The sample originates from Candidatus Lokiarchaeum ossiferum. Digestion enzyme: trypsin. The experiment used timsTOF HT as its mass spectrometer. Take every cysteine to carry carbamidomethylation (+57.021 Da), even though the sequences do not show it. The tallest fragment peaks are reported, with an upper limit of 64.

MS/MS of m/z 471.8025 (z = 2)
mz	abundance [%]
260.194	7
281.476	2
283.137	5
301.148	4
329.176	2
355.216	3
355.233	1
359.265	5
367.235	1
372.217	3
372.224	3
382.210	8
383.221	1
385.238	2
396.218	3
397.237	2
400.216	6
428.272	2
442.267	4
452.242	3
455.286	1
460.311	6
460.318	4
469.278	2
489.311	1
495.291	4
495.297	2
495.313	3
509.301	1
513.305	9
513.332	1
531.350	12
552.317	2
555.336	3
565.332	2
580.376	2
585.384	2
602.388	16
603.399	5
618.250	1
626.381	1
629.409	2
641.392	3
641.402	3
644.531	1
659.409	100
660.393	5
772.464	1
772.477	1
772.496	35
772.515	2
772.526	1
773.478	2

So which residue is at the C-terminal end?
Lysine, K.

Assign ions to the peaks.
y2 +LK 260.194; y3 +V 359.265; y4 +T 460.311; y5 +A 531.350; y6 +A 602.388; y7 +G 659.409; y8 +I 772.496; y7-H2O 641.402; int(GAAT) 301.148; int(IIGA) 355.233

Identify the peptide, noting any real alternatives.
{"GIIGAATVLK": 0.99}